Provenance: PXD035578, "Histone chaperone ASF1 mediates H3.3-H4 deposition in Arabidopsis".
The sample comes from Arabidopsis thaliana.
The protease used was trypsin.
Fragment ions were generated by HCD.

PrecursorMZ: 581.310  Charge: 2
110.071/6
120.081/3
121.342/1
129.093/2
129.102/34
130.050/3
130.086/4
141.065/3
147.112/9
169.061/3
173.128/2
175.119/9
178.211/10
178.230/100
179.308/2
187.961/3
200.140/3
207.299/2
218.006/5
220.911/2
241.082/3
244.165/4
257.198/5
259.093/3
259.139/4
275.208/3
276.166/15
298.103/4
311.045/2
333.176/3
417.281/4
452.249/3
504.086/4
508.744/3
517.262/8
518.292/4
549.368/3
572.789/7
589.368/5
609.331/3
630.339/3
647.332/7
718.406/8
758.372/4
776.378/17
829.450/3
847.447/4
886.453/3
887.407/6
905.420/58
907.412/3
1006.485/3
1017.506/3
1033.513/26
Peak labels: 175.119 y1, 257.198 b2, 259.139 y2-17, 276.166 y2, 508.744 y8-17^2, 517.262 y8^2, 518.292 y4, 572.789 parent-17^2, 647.332 y5, 758.372 y6-18, 776.378 y6, 886.453 b7, 887.407 y7-18, 905.420 y7, 1033.513 y8
Top hit: KKEEELETR (confident, 99%)
Formula: C48H84N14O19
Matched intensity: 40%
Backbone bonds with an ion: 7 of 8
Precursor neutral mass: 1160.605 Da
Order taken from the database: L6-E7
Probably co-isolated: EGEEETAAAKK (2+, m/z 581.78): 147.112 y1, 275.208 y2, 417.281 y4, 589.368 y6, 718.406 y7, 847.447 y8